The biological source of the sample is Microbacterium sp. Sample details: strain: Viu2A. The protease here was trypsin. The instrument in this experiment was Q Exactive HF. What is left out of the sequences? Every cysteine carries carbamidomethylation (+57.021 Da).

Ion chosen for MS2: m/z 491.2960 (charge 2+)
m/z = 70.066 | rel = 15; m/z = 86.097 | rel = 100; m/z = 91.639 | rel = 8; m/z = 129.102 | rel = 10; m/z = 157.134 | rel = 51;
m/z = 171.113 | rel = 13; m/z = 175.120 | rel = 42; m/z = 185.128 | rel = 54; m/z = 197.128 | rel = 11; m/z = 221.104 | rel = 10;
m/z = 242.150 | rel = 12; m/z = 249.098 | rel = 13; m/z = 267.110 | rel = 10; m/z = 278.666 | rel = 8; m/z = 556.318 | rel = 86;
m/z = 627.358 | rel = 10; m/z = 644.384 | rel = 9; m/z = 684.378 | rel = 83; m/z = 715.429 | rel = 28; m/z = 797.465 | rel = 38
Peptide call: LALGAPVNAR
How sure: 99%
Alternative assignments: none
PTMs: none | Molecular formula: C43H76N14O12 | Calculated monoisotopic mass: 980.5767 Da | Precursor error: +0.7 ppm | Intensity explained: 85% | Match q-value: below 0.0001 | Protein: Amine oxidase domain-containing protein (MLI01_24880, A0A4Y4BCG7) | Position in protein: 80-89 | Stretches of unproven order: L1-A2, P6-A9
Peak annotations: 86.097: L/I immonium | 556.318: y5 | 684.378: y7 | 185.128: b2 | 157.134: a2 | 175.120: y1 | 797.465: y8 | 70.066: P immonium | 171.113: internal LG | 242.150: internal ALG | 197.128: internal PV | 627.358: y6 | 278.666: y5^2+